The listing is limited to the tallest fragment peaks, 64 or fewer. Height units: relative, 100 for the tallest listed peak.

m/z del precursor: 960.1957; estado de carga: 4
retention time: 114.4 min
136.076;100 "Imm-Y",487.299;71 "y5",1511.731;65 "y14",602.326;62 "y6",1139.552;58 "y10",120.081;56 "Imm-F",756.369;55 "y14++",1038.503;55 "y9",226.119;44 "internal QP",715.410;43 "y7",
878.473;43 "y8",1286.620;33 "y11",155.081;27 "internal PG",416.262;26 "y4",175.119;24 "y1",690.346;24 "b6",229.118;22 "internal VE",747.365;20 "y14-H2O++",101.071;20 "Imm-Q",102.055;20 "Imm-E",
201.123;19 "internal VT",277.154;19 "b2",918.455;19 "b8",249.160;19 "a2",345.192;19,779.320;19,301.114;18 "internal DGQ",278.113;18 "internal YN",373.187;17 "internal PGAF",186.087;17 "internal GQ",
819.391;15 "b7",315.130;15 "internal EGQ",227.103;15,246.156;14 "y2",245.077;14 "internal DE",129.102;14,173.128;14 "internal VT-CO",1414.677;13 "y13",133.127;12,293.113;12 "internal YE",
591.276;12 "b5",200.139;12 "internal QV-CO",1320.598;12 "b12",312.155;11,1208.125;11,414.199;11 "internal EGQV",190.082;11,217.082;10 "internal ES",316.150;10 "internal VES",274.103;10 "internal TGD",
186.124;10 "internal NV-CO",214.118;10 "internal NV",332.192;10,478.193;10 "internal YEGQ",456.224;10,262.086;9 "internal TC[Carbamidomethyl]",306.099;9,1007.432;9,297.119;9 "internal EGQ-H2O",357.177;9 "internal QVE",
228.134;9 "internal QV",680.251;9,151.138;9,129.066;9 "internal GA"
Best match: IYEGQVEVTGDEYNVESIDGQPGAFTC[Carbamidomethyl]YLDAGLAR selected as M+1 (90%)
Monoisotopic mass: 3835.7523 Da | From protein: Large ribosomal subunit protein uL18 (RPL5, P46777) | Position in protein: 118-152 | Residues whose order the peaks leave open: I1-Y2, E3-Q5, T9-E12, Y13-Q21, G23-A24, G32-L33

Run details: Derived from Homo sapiens. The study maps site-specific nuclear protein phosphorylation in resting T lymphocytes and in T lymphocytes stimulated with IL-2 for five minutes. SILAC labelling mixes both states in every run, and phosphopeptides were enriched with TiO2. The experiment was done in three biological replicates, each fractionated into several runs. Experimental condition: material: T lymphocyte nuclei; extract: TiO2 phosphopeptide enrichment; silac mix: resting vs IL-2 stimulated 5 min. Digested with trypsin. The spectra were recorded with HCD fragmentation.